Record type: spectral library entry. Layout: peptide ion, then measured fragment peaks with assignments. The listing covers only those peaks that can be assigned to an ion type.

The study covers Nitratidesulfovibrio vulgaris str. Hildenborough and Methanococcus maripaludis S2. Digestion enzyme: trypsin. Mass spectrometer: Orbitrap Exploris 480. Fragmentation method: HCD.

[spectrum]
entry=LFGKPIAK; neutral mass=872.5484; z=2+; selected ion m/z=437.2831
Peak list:
[120.081,40] <imm F>
[129.103,39] <y1-H2O>
[130.086,14] <y1-NH3>
[147.113,21] <y1>
[157.134,26] <int(IA-CO)>
[183.150,13] <int(PI-CO)>
[185.130,8] <int(IA)>
[186.125,9] <int(GK)>
[211.144,8] <int(PI)>
[218.150,10] <y2>
[233.165,59] <a2>
[261.161,10] <b2>
[282.184,9] <int(PIA)>
[318.183,3] <b3>
[333.193,2] <int(FGK)>
[380.740,43] <y7²⁺>
[396.260,5] <int(GKPI)>
[410.275,4] <y4-H2O>
[428.288,56] <y4>
[543.331,5] <b5>
[556.387,4] <y5>
[613.405,100] <y6>
[727.446,4] <b7>
[760.474,58] <y7>
Confidence: high, 99%

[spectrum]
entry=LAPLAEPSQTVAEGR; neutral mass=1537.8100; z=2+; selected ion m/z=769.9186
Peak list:
[157.134,3] <a2>
[175.120,2] <y1>
[183.150,18] <int(PL-CO)>
[185.129,3] <b2>
[201.088,1] <int(AE)>
[211.145,16] <int(PL)>
[232.141,4] <y2>
[282.182,20] <b3>
[314.173,2] <int(LAE)>
[353.219,2] <int(APLA)>
[361.185,1] <y3>
[367.272,2] <a4>
[395.267,4] <b4>
[411.226,27] <int(PLAE)>
[432.222,4] <y4>
[438.309,3] <a5>
[466.305,4] <b5>
[472.746,6] <y9²⁺>
[531.293,2] <y5>
[567.352,3] <a6>
[595.348,5] <b6>
[632.339,4] <y6>
[668.852,3] <y13-H2O²⁺>
[677.855,46] <y13²⁺>
[713.369,4] <y14²⁺>
[760.401,3] <y7>
[847.431,4] <y8>
[926.481,2] <y9-H2O>
[927.461,2] <y9-NH3>
[944.483,100] <y9>
[1055.518,2] <y10-H2O>
[1073.527,27] <y10>
[1126.550,1] <y11-H2O>
[1144.564,37] <y11>
[1257.649,7] <y12>
[1354.701,6] <y13>
Confidence: high, 99%